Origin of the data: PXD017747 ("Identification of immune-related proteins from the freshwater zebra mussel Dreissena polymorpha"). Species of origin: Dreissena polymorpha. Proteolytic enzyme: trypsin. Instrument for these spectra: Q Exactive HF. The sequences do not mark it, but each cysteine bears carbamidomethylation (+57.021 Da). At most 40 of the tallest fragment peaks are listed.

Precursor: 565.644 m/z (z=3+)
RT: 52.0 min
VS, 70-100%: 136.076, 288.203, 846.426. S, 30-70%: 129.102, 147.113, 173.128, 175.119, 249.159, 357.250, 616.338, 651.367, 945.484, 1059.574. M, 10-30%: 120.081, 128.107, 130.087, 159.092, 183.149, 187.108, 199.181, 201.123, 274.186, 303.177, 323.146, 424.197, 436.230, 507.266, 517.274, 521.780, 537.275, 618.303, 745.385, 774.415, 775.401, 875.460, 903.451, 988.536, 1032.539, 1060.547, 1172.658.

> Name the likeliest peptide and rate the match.
VTGGAHLALTGTNVDLR
Match confidence: 99%
Close rivals: none in contention

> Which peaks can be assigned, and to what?
173.128 [a2]; 175.119 [y1]; 201.123 [b2]; 288.203 [y2]; 323.146 [internal GGAH]; 521.780 [y10-NH3++]; 616.338 [y5]; 774.415 [y7]; 875.460 [y8]; 988.536 [y9]; 1059.574 [y10]; 1172.658 [y11]

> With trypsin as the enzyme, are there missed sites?
There are none.

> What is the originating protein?
F5/8 type C domain-containing protein (DPMN_003957, A0A9D4MPW6), residues 1658 to 1674.

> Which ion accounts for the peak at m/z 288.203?
That's y2 at m/z 288.203, in other words the last 2 residues (LR), charge 1+.

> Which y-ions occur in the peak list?
y1, y2, y5, y7, y8, y9, y10 and y11.